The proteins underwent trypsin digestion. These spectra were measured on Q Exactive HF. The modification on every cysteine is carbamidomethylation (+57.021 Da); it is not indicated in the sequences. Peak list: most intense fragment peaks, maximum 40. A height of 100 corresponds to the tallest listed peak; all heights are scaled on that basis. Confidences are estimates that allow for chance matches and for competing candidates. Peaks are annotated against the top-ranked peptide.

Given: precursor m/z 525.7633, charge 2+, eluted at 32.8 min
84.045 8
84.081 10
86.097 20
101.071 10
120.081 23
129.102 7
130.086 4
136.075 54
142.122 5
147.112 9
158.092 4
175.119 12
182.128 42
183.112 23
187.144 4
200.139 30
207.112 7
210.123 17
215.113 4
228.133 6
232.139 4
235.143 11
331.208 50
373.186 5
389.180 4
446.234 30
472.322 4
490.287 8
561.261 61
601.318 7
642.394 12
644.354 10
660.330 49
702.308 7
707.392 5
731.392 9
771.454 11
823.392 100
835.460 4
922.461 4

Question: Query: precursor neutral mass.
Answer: A neutral mass of 1049.512 Da follows from (m/z − 1.00728) × 2.

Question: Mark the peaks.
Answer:
175.119	y1 +R
232.139	y2 +G
331.208	y3 +V
446.234	y4 +D
561.261	y5 +D
660.330	y6 +V
823.392	y7 +Y
922.461	y8 +V
228.133	b2 +QV
158.092	y1-NH3
215.113	y2-NH3
210.123	b2-H2O
373.186	b3-H2O
702.308	b6-H2O
101.071	a1
200.139	a2
84.045	immonium Q-NH3
136.075	immonium Y

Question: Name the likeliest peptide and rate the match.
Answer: QVYVDDVGR (very high, 99%)